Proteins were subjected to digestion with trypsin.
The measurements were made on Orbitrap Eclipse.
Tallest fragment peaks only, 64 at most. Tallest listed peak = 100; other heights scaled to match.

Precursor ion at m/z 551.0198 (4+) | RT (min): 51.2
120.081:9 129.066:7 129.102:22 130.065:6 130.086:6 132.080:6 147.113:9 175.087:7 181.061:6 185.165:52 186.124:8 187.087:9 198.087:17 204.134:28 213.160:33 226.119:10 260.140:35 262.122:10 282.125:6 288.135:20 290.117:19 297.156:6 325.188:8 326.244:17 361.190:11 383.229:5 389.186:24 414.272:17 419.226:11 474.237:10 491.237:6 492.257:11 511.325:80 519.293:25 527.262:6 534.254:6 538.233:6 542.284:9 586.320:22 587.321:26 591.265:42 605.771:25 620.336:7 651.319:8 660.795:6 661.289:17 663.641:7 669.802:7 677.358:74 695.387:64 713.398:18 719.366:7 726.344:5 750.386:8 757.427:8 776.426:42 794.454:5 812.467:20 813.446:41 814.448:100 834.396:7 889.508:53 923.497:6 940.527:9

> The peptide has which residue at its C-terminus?
K = lysine.

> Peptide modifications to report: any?
Modified: yes (oxidation on M6 and deamidation on N16).

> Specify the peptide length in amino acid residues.
The peptide is 21 residues long.

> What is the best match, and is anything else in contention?
VIKDFM[Oxidation]IQGGDFDKGN[Deamidated]GTGGK
Est. probability: 98%
Next best: -

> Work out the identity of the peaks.
185.17 (a2); 213.16 (b2); 204.13 (y2); 605.77 (y13 2+); 389.19 (internal M[Oxidation]IQ); 129.10 (y1-H2O); 586.32 (b5-NH3); 661.29 (y14-NH3 2+); 419.23 (y5); 147.11 (y1); 120.08 (immonium F); 750.39 (b6); 186.12 (y2-H2O); 663.64 (y19 3+); 669.80 (y14 2+); 719.37 (y8); 834.40 (y9); 534.25 (y6); 130.09 (y1-NH3); 538.23 (internal KDFM[Oxidation]); 660.80 (y14-H2O 2+); 491.24 (y10 2+); 726.34 (y15 2+)

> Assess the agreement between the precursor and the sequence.
m/z (calc) = 551.0190; error = +1.4 ppm.

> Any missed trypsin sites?
2 (after K3 and K14).

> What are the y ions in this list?
y1, y2, y5, y6, y8, y9, y10, y13, y14, y15 and y19.

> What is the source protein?
Peptidyl-prolyl cis-trans isomerase (KIW84_066604, A0A9D5ABT5, Pisum sativum), residues 137 to 157.